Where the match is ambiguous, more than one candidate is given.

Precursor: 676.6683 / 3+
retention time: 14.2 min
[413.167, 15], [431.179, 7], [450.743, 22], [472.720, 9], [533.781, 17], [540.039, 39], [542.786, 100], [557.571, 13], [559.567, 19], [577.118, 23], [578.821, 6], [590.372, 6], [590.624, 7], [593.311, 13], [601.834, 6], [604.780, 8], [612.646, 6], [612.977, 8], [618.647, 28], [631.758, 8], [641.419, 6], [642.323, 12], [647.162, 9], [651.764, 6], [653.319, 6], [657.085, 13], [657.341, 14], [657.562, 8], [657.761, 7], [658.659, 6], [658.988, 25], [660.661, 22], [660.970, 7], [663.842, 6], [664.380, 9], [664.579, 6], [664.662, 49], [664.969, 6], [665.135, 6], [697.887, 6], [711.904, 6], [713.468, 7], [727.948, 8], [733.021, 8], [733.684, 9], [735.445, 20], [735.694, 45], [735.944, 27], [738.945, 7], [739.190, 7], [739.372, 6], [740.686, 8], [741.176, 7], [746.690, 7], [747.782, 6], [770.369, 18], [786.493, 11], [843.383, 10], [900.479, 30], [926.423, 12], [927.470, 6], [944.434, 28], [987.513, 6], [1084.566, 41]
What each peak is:
y(8): 900.479
y(8)++: 450.743
y(9): 987.513
y(10): 1084.566
y(10)++: 542.786
y(11)++: 593.311
y(13)++: 657.341
y(18)++: 927.470
y(18)+++: 618.647
b(9): 843.383
b(10): 944.434
b(10)++: 472.720
y(10)-H2O++: 533.781
y(15)-H2O++: 770.369
b(10)-H2O: 926.423
b(13)-NH3++: 604.780
Assignment: SSPKAEDGATPSPSNETPKK - fairly high, 90%
Modifications: none
Chemical formula: C84H138N24O34
Mass error: +1.2 ppm
Backbone bonds with an ion: 6 of 19
Source protein: Myristoylated alanine-rich C-kinase substrate (MARCKS, P29966)
Neutral mass: 2026.983 Da

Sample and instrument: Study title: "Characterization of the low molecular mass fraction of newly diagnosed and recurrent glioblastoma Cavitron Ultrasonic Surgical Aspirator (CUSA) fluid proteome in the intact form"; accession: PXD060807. Sample: Homo sapiens. Keep in mind that nobody digested this sample with a protease before measuring it. Spectra were acquired on LTQ Orbitrap Elite.